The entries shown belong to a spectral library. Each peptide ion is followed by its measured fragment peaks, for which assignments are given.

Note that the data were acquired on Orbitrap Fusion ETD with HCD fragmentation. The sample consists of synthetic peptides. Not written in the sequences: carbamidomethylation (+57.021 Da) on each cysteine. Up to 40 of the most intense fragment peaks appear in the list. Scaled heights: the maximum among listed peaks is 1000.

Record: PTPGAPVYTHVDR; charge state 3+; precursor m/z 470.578
102.055 <73>
110.072 <303> (H immonium)
120.081 <101>
127.087 <113> (internal-PG-28)
129.102 <207>
136.076 <226> (Y immonium)
147.113 <90>
155.082 <461> (internal-PG)
157.134 <75>
169.134 <176> (internal-PV-28)
171.113 <833> (a2)
173.129 <78>
175.119 <238> (y1)
197.129 <127> (internal-PV)
199.108 <442> (b2)
226.119 <523> (internal-PGA)
244.166 <152>
245.076 <115>
263.641 <107> (y4^2+)
323.171 <72> (internal-PGAP)
389.213 <115> (y3)
395.698 <102> (y6^2+)
404.543 <819> (y11^3+)
422.239 <134> (internal-PGAPV)
424.217 <89> (b5)
493.756 <1000> (y8^2+)
526.274 <229> (y4)
529.279 <228> (y9^2+)
557.786 <155> (y10^2+)
596.307 <89>
606.312 <577> (y11^2+)
627.321 <311> (y5)
656.837 <91> (y12^2+)
657.332 <97> (y12^2+ M+1)
695.366 <74>
790.384 <485> (y6)
889.452 <125> (y7)
986.505 <681> (y8)
988.495 <78>
1114.560 <161> (y10)
Chance of being right: 0.99